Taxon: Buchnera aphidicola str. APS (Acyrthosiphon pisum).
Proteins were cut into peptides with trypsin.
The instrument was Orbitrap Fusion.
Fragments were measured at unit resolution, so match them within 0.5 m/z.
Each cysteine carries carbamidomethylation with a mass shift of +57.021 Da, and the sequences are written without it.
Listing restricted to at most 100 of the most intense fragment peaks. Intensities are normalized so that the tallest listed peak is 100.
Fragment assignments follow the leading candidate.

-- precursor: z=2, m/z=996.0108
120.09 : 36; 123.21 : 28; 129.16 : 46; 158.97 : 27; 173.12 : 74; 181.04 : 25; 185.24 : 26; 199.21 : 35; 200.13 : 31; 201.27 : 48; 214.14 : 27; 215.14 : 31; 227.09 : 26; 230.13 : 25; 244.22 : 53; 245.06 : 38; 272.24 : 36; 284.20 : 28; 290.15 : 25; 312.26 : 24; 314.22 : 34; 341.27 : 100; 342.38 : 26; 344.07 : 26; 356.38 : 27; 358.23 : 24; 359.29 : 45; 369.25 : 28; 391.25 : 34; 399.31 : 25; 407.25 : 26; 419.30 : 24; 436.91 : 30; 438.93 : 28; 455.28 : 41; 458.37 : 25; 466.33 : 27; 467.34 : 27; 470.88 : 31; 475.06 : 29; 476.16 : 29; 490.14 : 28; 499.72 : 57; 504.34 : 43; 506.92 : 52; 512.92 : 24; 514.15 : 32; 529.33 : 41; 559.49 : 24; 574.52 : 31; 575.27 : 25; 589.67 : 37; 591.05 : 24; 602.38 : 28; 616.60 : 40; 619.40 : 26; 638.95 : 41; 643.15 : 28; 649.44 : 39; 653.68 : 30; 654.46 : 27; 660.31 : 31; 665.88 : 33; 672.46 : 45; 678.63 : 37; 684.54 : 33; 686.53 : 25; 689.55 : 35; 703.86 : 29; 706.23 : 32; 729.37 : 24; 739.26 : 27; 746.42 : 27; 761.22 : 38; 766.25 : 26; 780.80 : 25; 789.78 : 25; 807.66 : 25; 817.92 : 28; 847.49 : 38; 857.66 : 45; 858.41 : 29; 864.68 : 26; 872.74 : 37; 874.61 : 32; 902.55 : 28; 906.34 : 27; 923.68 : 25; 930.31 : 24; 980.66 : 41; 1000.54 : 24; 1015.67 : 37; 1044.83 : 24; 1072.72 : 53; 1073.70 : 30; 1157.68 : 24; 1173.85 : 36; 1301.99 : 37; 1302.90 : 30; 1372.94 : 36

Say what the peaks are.
359.29: y3
458.37: y4
559.49: y5
672.46: y6
1015.67: y9
1072.72: y10
1173.85: y11
1301.99: y12
1372.94: y13
201.27: b2
490.14: b4
619.40: b5
341.27: y3-H2O
312.26: b3-H2O
173.12: a2
1073.70: y10+i
1302.90: y12+i

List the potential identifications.
SIECEAQTGETILTVALR [99%]

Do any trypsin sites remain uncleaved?
No site was missed.